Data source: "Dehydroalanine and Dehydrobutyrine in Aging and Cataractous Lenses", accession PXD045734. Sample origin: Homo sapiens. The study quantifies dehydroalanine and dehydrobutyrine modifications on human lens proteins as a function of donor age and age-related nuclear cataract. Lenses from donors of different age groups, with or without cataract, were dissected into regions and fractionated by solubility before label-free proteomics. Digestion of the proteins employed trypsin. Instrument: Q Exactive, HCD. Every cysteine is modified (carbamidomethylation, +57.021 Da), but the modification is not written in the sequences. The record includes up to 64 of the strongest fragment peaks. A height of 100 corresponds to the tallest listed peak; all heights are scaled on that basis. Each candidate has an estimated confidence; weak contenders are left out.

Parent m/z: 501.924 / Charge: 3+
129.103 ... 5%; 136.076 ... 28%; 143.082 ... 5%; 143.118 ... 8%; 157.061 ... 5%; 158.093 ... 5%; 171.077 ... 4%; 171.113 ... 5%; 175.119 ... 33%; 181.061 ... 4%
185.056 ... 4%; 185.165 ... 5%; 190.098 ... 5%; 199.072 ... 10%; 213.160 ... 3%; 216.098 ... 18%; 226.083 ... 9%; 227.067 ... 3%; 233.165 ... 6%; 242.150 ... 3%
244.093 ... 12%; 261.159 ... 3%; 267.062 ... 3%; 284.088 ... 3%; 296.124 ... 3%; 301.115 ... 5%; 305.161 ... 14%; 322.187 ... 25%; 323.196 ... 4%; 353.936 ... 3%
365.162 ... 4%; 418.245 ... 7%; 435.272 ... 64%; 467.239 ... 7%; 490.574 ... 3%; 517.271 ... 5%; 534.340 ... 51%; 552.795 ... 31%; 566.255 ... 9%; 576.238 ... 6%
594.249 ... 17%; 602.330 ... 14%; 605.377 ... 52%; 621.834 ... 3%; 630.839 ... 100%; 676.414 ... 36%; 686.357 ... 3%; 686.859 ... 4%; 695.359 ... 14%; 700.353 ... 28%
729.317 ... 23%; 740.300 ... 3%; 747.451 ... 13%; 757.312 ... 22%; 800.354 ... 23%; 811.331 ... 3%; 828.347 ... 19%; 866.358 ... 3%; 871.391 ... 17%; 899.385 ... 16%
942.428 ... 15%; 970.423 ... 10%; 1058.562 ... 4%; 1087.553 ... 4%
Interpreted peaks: no assignments
Candidates: not identified